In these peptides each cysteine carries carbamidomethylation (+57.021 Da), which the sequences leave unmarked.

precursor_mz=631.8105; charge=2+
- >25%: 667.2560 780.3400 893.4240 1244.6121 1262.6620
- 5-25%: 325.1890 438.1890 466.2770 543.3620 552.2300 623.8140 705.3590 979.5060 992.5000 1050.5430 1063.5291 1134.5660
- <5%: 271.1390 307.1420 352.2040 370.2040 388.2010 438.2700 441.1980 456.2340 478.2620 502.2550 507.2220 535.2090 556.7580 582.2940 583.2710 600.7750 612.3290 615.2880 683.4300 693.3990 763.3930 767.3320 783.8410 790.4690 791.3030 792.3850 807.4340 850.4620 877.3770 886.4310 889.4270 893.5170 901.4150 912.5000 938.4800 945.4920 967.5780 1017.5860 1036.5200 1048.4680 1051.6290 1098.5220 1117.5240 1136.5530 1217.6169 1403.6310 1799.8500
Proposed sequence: QAAVIIDNMCK
Match probability: 99%
Error: -7.5 ppm; Intensity explained: 51%; Residues the ladder does not order: C10-K11
Ion assignments: b3 at 271.14, y2 at 307.14, b4-H2O at 352.20, b4 at 370.20, y3 at 438.19, y4-NH3 at 535.21, y4 at 552.23, y5 at 667.26, b7-H2O at 693.40, y6 at 780.34, b8-H2O at 807.43, y7 at 893.42, b9-H2O at 938.48, y8 at 992.50, y9 at 1063.53, b10-H2O at 1098.52, y10-NH3 at 1117.52, y10 at 1134.57

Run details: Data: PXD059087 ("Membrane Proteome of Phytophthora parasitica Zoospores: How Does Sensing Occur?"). Source organism: Phytophthora nicotianae. Proteolysis was carried out with trypsin. Mass spectrometer used: timsTOF Pro.